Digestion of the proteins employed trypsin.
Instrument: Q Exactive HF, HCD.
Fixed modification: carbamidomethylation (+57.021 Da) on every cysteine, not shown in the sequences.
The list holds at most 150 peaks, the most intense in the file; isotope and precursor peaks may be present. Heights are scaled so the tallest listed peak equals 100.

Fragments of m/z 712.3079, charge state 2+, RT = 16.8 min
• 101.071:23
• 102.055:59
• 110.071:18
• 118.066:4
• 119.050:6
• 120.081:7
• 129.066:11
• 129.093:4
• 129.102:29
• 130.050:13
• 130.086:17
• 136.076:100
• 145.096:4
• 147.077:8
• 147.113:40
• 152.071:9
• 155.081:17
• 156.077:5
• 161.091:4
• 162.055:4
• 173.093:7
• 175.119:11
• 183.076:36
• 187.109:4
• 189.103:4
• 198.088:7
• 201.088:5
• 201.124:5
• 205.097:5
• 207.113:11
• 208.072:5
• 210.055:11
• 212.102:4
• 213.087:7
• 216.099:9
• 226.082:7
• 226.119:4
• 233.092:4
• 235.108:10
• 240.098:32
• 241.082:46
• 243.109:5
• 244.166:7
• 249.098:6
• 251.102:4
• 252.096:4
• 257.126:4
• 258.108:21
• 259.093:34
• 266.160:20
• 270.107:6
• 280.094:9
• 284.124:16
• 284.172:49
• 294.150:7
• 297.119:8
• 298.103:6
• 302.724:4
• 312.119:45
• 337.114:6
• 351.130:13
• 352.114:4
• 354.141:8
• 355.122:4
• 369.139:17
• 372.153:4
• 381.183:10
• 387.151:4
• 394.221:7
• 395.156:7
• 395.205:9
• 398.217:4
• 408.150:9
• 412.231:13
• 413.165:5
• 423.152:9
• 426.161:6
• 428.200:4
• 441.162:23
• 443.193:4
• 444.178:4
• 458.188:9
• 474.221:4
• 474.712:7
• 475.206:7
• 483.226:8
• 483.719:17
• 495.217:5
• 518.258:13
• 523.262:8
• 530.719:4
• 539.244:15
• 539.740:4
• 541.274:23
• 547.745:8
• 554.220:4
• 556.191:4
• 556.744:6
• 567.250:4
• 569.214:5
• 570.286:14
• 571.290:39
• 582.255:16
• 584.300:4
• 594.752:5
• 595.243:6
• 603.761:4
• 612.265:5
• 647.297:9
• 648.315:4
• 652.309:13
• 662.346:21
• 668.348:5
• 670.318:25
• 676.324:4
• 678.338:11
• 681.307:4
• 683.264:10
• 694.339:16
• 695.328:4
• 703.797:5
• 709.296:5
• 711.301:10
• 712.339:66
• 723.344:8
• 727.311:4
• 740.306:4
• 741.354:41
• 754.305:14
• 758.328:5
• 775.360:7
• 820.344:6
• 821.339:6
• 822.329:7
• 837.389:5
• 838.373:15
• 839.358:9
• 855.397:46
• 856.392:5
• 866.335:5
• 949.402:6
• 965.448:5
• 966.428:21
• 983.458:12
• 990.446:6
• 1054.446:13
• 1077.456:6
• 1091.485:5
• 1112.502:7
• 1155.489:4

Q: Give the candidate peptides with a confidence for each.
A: (pyro)-QAEEQNAEEQHK (0.99)

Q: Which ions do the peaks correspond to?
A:
m/z 147.11: y1
m/z 284.17: y2
m/z 412.23: y3
m/z 541.27: y4
m/z 670.32: y5
m/z 741.35: y6
m/z 855.40: y7
m/z 428.20: y7(2+)
m/z 983.46: y8
m/z 1112.50: y9
m/z 183.08: b2
m/z 312.12: b3
m/z 441.16: b4
m/z 683.26: b6
m/z 754.31: b7
m/z 129.10: y1-18
m/z 130.09: y1-17
m/z 266.16: y2-18
m/z 394.22: y3-18
m/z 395.21: y3-17
m/z 523.26: y4-18
m/z 652.31: y5-18
m/z 723.34: y6-18
m/z 837.39: y7-18
m/z 838.37: y7-17
m/z 965.45: y8-18
m/z 966.43: y8-17
m/z 483.23: y8-18(2+)
m/z 483.72: y8-17(2+)
m/z 547.75: y9-18(2+)
m/z 612.27: y10-18(2+)
m/z 423.15: b4-18
m/z 155.08: a2
m/z 284.12: a3
m/z 413.17: a4
m/z 703.80: precursor-17(2+)
m/z 354.14: internal EQN-18
m/z 369.14: internal EEQ-18
m/z 372.15: internal EQN
m/z 387.15: internal EEQ
m/z 443.19: internal EQNA
m/z 458.19: internal AEEQ
m/z 101.07: immonium Q
m/z 102.06: immonium E
m/z 110.07: immonium H

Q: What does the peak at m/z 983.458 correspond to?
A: At m/z 983.458: y8, corresponding to the last 8 residues (QNAEEQHK), charge 1+.

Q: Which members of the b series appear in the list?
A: b2, b3, b4, b6 and b7.

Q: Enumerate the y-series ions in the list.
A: y1, y2, y3, y4, y5, y6, y7, y8 and y9.

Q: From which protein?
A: Si:ch211-1a19.3 (CELE_T20F10.2, O18092, Caenorhabditis elegans), residues 199 to 210.